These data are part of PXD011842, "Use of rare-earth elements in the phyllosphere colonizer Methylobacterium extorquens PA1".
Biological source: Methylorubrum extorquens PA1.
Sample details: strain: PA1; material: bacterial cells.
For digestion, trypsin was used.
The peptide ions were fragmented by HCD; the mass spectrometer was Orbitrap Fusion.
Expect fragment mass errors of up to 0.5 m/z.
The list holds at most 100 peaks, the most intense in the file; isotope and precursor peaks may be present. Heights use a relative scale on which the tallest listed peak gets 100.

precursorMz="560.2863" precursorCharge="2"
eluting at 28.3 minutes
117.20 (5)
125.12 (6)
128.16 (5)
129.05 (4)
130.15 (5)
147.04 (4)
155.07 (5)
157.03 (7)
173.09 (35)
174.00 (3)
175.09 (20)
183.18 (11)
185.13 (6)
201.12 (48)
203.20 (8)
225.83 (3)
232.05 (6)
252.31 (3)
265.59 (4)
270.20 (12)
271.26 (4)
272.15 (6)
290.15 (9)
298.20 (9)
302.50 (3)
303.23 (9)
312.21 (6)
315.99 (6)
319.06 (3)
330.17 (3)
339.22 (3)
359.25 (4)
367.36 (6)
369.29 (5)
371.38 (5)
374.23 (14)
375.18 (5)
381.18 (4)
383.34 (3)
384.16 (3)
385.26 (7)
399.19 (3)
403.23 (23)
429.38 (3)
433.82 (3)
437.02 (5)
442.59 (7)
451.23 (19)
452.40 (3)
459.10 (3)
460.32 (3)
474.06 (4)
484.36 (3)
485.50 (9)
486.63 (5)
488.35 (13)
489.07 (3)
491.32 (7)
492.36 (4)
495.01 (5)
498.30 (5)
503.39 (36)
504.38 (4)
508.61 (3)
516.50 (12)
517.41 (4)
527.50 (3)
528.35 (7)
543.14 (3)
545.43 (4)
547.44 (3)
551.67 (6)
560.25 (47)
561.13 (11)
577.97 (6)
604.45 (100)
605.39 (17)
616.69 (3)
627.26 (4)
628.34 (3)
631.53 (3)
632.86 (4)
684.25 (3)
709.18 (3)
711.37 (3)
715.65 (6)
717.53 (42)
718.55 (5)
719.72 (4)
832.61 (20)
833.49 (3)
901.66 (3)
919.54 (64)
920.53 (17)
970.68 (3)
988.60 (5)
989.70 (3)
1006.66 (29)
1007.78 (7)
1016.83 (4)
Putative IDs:
1) LSSDLTEAQR: confident, 99%
Monoisotopic mass: 1118.5568 Da | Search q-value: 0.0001 | Taxon: Methylorubrum extorquens | Order taken from the database: none
Ions assigned: 173.09 (a2), 175.09 (y1), 183.18 (b2-H2O), 201.12 (b2), 270.20 (b3-H2O), 303.23 (y2), 374.23 (y3), 385.26 (b4-H2O), 403.23 (b4), 488.35 (a5), 498.30 (b5-H2O), 503.39 (y4), 504.38 (y4 isotope), 516.50 (b5), 517.41 (b5 isotope), 604.45 (y5), 605.39 (y5 isotope), 717.53 (y6), 832.61 (y7), 833.49 (y7 isotope), 919.54 (y8), 920.53 (y8 isotope), 988.60 (y9-H2O), 1006.66 (y9), 1007.78 (y9 isotope)